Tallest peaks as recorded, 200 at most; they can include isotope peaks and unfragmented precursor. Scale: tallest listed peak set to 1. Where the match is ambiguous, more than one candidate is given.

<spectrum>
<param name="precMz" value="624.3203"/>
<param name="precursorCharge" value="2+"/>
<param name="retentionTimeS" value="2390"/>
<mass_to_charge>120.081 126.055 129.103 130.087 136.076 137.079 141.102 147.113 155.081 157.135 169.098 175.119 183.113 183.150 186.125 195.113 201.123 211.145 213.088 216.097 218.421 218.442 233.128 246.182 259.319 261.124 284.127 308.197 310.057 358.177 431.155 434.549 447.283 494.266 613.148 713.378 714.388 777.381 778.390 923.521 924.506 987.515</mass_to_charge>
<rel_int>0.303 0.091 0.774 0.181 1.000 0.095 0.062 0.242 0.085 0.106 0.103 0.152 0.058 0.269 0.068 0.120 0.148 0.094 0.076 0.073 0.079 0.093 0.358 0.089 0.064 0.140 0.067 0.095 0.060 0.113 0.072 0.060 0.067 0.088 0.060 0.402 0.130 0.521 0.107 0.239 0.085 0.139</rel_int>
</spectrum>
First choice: YPPIPADM(ox)TVK (very high)
Formula: C57H90N12O17S
Theoretical neutral mass: 1246.6268 Da
Mass error: -0.6 ppm
Matched intensity: 71%
Cleavages seen: 6 of 10
From protein: Hydrophobin (ALT_5438, A0AAN4PK28)
Precursor neutral mass: 1246.626 Da
Specificity: one end was not made by the enzyme
Stretches of unproven order: Y1-P2, P5-D7, M8-T9
Ion assignments: y1-H2O = 129.103, y1-NH3 = 130.087, Y immonium = 136.076, Y immonium 13C = 137.079, PA-CO internal = 141.102, y1 = 147.113, PA internal = 169.098, TV-H2O internal = 183.113, PI-CO internal = 183.150, PP internal = 195.113, TV internal = 201.123, PI internal = 211.145, a2 = 233.128, y2 = 246.182, b2 = 261.124, PAD internal = 284.127, PPI internal = 308.197, b3 = 358.177, y4 = 494.266, y7 = 777.381, y7 13C = 778.390, y9-CH4SO = 923.521, y9 = 987.515

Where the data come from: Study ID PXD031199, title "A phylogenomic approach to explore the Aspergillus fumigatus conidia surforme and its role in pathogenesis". Sample conditions: material: conidial surface peptides (trypsin shaving); medium: potato dextrose agar. Cleaved with trypsin. Acquisition instrument: Q Exactive HF.